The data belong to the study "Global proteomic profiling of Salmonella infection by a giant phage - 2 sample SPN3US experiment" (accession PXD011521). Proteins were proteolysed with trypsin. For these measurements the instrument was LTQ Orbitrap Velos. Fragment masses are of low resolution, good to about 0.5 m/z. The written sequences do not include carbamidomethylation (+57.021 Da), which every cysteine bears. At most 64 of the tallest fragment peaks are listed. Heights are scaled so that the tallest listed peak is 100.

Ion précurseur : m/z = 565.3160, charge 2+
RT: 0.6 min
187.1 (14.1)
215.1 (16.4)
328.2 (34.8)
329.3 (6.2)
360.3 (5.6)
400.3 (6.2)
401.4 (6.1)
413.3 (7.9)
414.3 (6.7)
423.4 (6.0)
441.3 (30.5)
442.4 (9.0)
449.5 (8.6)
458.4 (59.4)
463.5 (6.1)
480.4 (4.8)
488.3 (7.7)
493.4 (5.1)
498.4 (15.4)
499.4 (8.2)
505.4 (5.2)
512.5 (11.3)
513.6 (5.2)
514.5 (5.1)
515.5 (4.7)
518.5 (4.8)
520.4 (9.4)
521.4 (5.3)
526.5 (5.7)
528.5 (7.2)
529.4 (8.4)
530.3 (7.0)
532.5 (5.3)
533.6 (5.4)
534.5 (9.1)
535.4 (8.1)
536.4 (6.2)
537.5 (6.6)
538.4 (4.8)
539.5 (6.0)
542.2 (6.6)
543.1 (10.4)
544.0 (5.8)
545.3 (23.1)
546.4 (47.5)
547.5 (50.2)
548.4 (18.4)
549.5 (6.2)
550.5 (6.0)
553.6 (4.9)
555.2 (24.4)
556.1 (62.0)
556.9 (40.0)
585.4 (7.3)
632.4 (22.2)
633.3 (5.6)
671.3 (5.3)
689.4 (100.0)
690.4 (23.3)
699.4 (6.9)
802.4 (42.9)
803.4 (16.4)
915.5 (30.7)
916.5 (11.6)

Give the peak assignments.
- 360.3: y3
- 488.3: y4
- 545.3: y5
- 632.4: y6
- 689.4: y7
- 802.4: y8
- 915.5: y9
- 458.4: y9^2+
- 215.1: b2
- 328.2: b3
- 441.3: b4
- 498.4: b5
- 585.4: b6
- 671.3: y7-H2O
- 449.5: y9-H2O^2+
- 423.4: b4-H2O
- 480.4: b5-H2O
- 187.1: a2
- 413.3: a4
- 556.1: prec-H2O^2+
- 442.4: b4 M+1
- 633.3: y6 M+1
- 690.4: y7 M+1
- 803.4: y8 M+1
- 916.5: y9 M+1

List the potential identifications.
TIILGSGQNAR
Assignment confidence: near certain